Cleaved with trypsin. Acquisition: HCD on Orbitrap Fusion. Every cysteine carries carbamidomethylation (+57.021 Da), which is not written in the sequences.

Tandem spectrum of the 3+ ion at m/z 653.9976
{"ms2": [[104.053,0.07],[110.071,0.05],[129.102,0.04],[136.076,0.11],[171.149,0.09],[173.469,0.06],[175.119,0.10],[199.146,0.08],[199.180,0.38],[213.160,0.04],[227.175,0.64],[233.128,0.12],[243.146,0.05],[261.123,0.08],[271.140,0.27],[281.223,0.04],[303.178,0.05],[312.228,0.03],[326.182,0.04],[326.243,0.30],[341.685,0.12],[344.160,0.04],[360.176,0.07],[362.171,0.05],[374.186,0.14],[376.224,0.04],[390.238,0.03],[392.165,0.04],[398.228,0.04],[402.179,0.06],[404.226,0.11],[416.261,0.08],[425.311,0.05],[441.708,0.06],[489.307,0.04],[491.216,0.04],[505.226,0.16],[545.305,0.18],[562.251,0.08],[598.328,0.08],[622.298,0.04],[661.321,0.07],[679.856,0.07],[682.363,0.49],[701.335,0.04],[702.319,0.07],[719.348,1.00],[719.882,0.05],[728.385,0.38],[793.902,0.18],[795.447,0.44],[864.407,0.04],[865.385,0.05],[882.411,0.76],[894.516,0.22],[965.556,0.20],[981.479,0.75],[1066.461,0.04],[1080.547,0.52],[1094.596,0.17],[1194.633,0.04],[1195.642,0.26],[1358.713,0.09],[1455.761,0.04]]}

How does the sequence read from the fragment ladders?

The precursor is at m/z 653.9976, its charge is 3+, and its neutral mass is 1958.971 Da.

In the y series, reading runs from the C-terminus and begins at water plus a proton (19.018):
y1 175.119: +156.101 = R
y2 303.178: +128.059 = Q
y3 416.261: +113.083 = L/I
y4 545.305: +129.044 = E
y5 682.363: +137.058 = H
y6 795.447: +113.084 = L/I
y7 894.516: +99.069 = V
y8 965.556: +71.040 = A
y9 1094.596: +129.040 = E
y10 1195.642: +101.046 = T
y11 1358.713: +163.071 = Y
y12 1455.761: +97.048 = P
Subtracting the last y ion from MH+: 504.22 = a gap, left open

From a start of one proton (1.007), the b ions read from the N-terminal end:
b? 374.186: +373.179 = a gap, left open
b? 505.226: +131.040 = M
b? 1066.461: +561.235 = a gap, left open

Combined: <gap 373.179>MPYTEAVLHELQR. These steps give only the mass of each gap. L = Leu or Ile.

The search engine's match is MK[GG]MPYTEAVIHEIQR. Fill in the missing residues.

MK[GG] accounts for the 373.179 gap (calc. 373.178).
The whole peptide comes to 1958.971 Da, against 1958.971 measured.

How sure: firm
Assigned peaks:
- 682.363: y5
- 795.447: y6
- 728.385: y12++
- 1195.642: y10
- 894.516: y7
- 965.556: y8
- 793.902: y13++
- 545.305: y4
- 1094.596: y9
- 505.226: b3
- 374.186: b2
- 341.685: y5++
- 136.076: imm(Y)
- 175.119: y1
- 1358.713: y11
- 598.328: y10++
- 416.261: y3
- 562.251: int PYTEA
- 679.856: y11++
- 661.321: int PYTEAV
- 104.053: imm(M)
- 110.071: imm(H)
- 362.171: int PYT
- 303.178: y2
- 1066.461: b8
- 1455.761: y12
- 398.228: y6++
- 344.160: int PYT-H2O
- 491.216: int PYTE
- 392.165: int MPY